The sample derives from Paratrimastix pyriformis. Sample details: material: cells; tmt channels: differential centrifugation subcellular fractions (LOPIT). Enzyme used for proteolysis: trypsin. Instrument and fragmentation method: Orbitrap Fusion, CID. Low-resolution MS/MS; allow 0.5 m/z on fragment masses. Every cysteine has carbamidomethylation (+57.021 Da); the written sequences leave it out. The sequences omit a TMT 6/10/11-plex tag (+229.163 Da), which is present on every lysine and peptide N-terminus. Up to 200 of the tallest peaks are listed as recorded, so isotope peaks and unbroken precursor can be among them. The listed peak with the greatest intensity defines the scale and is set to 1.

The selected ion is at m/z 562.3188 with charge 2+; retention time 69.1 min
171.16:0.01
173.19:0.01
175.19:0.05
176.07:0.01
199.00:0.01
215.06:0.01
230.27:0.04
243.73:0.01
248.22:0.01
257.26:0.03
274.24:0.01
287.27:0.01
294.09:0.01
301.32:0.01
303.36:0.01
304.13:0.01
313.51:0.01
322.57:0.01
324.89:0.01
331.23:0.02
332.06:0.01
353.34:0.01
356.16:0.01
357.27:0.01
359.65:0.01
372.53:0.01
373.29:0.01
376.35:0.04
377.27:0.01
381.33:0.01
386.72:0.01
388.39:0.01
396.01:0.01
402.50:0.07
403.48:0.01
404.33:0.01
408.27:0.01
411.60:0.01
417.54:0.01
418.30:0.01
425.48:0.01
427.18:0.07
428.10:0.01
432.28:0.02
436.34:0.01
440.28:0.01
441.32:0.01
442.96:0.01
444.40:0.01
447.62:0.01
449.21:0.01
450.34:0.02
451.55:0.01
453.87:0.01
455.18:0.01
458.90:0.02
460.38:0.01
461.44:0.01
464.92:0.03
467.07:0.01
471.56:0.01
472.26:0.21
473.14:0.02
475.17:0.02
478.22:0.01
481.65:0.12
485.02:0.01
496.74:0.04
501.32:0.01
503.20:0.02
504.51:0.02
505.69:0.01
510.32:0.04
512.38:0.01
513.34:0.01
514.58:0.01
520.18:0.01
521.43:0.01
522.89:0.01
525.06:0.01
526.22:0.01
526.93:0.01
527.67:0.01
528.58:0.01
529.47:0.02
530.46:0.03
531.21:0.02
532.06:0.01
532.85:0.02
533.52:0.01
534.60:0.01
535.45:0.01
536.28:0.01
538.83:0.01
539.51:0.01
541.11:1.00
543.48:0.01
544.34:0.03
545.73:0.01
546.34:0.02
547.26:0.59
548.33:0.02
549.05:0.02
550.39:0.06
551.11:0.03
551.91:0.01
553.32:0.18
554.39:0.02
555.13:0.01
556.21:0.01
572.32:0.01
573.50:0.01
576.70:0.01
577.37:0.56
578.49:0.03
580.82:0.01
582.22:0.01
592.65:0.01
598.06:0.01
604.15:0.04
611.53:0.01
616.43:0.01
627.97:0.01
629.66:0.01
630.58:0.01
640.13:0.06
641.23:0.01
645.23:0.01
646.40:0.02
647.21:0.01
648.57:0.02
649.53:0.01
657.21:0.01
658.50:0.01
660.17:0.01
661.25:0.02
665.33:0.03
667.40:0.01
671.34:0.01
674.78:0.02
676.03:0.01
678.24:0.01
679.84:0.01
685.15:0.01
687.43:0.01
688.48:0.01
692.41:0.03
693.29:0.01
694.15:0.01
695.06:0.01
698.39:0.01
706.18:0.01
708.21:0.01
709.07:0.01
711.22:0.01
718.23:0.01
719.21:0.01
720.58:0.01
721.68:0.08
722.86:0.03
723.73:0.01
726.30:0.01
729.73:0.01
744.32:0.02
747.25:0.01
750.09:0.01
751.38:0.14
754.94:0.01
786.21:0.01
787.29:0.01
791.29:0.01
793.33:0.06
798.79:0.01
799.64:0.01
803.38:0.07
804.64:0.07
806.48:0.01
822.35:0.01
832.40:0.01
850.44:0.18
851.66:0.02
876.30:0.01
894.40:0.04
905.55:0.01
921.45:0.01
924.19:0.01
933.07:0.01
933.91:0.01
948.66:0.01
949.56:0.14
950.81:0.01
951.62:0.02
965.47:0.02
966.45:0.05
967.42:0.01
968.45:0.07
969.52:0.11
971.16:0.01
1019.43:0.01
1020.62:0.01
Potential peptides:
* TTDGFVVR (confidence 99%)
Mods: only the fixed ones
Chemical formula: C47[13C]4H83N12[15N]O15
Calculated monoisotopic mass: 1122.6236 Da
Mass error: -0.5 ppm
Protein: Small ribosomal subunit protein eS1 (PAPYR_7899, A0ABQ9YMN6)
Organism: Paratrimastix pyriformis
Measured neutral mass: 1122.623 Da
Stretches of unproven order: G4-F5
Peak assignments: 175.19 = y1 | 577.37 = y5 | 692.41 = y6 | 793.33 = y7 | 331.23 = b1 | 432.28 = b2 | 547.26 = b3 | 751.38 = b5 | 850.44 = b6 | 949.56 = b7 | 257.26 = y2-NH3 | 503.20 = y4-NH3 | 553.32 = parent-H2O^2 | 548.33 = b3 M+1 | 578.49 = y5 M+1 | 693.29 = y6 M+1